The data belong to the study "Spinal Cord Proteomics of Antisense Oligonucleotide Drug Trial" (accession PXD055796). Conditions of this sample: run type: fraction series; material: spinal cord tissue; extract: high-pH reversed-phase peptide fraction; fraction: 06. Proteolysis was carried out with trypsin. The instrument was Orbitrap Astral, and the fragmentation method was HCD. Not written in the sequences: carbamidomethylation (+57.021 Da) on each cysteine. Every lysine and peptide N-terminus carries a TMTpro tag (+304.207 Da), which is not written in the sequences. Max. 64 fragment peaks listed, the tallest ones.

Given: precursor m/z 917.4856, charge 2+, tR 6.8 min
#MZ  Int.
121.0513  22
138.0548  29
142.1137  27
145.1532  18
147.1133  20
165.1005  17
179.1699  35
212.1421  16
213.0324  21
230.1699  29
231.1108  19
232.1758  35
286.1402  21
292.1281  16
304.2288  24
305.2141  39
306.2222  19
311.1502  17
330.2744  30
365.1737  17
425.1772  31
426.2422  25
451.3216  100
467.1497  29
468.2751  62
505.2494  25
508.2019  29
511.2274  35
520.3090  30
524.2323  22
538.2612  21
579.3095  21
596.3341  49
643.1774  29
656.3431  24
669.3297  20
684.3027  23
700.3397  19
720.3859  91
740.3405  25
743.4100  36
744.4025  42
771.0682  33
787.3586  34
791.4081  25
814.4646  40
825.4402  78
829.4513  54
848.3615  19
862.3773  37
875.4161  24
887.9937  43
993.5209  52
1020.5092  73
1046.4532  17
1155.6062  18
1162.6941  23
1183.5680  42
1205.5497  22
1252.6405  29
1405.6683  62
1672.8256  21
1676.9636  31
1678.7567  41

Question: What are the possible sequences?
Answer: YQFNYYEAK (0.99)

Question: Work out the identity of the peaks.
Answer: 451.32 = y1 +K | 814.46 = y4 +YEA | 468.28 = b1 +Y | 596.33 = b2 +Q | 743.41 = b3 +F | 1020.51 = b5 +NY | 1183.57 = b6 +Y | 579.31 = b2-NH3 | 305.21 = whole tag

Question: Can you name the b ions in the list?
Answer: b1, b2, b3, b5 and b6.